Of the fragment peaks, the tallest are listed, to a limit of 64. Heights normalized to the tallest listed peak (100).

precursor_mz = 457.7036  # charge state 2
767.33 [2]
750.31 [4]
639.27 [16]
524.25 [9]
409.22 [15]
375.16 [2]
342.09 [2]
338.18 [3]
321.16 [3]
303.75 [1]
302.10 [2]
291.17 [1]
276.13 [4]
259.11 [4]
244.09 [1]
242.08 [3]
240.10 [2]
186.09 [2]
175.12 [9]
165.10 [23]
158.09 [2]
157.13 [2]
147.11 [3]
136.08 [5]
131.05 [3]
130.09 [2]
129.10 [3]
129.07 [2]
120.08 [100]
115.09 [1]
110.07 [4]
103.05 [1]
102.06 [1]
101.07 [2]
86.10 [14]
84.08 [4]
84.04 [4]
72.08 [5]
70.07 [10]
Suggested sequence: FQDDAYR
Conf.: almost certain, 99%
Modified residues: none; Chemical formula: C40H55N11O14; Theoretical neutral mass: 913.3930 Da; Matched intensity: 68%; Backbone bonds with an ion: 6 of 6; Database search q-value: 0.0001; Species: Fructobacillus tropaeoli; Measured neutral mass: 913.393 Da; Residues whose order the peaks leave open: none
Marked peaks:
767.33 [2] <y_6>
750.31 [4] <y_6-NH3>
639.27 [16] <y_5>
524.25 [9] <y_4>
409.22 [15] <y_3>
375.16 [2] <y_6-H2O^2>
342.09 [2] <none>
338.18 [3] <y_2>
321.16 [3] <y_2-NH3>
303.75 [1] <none>
302.10 [2] <internal DDA>
291.17 [1] <none>
276.13 [4] <b_2>
259.11 [4] <b_2-NH3>
244.09 [1] <internal QD>
242.08 [3] <none>
240.10 [2] <none>
186.09 [2] <none>
175.12 [9] <y_1>
165.10 [23] <none>
158.09 [2] <y_1-NH3>
157.13 [2] <none>
147.11 [3] <none>
136.08 [5] <imm Y>
131.05 [3] <none>
130.09 [2] <none>
129.10 [3] <none>
129.07 [2] <none>
120.08 [100] <imm F>
115.09 [1] <none>
110.07 [4] <none>
103.05 [1] <none>
102.06 [1] <none>
101.07 [2] <imm Q>
86.10 [14] <none>
84.08 [4] <none>
84.04 [4] <imm Q-NH3>
72.08 [5] <none>
70.07 [10] <none>

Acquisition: The specimen is from Fructobacillus tropaeoli. Sample conditions: strain: CRL 2034; material: cell-free extract; medium: MRSf; time: 24 h growth; extract: size-exclusion chromatography selenium peak fraction, trypsin digest. Digested with trypsin. How were the spectra acquired? On Q Exactive HF, using HCD.